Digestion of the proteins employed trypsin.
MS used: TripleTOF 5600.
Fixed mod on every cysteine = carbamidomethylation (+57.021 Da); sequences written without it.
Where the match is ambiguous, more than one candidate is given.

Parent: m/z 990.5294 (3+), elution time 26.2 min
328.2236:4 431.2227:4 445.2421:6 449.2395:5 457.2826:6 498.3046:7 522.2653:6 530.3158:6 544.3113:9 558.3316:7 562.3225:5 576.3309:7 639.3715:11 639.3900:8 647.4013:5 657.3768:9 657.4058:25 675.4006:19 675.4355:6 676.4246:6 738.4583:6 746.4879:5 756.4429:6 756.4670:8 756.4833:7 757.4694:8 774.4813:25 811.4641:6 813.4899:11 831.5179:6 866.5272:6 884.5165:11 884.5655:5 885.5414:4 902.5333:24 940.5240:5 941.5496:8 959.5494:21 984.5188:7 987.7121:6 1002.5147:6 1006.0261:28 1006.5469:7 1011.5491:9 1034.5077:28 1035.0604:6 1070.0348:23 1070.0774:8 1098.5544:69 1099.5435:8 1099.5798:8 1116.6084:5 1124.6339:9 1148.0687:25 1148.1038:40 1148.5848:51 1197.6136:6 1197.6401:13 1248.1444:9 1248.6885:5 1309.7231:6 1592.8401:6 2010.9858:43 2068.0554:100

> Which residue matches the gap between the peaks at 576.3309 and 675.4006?
Delta = 99.0697; match: valine (V) (residue mass 99.0684).

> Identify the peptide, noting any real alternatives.
LLTFTVVGAGPTGVEM(ox)AGQIAELAEHTLK
Confidence: near certain
Runners-up: none

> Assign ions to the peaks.
b3 at 328.22, int. TFTV at 449.24, b4-H2O at 457.28, y4 at 498.30, b5-H2O at 558.33, b5 at 576.33, b6-H2O at 657.41, b6 at 675.40, b7-H2O at 756.47, b7 at 774.48, y7 at 811.46, b8-H2O at 813.49, b9-H2O at 884.52, b9 at 902.53, y8 at 940.52, b10-H2O at 941.55, b10 at 959.55, p-H2O^3 at 984.52, y19^2 at 1006.03, y9 at 1011.55, y20^2 at 1034.51, y21^2 at 1070.03, y22^2 at 1098.55, y10 at 1124.63, y23^2 at 1148.07, y24^2 at 1197.61, y25^2 at 1248.14, y12 at 1309.72, y19 at 2010.99, y20 at 2068.06

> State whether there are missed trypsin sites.
No missed sites.

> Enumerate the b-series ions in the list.
b3, b5, b6, b7, b9 and b10.

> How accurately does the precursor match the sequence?
Using the theoretical m/z of 990.5266, one obtains an error of +2.8 ppm.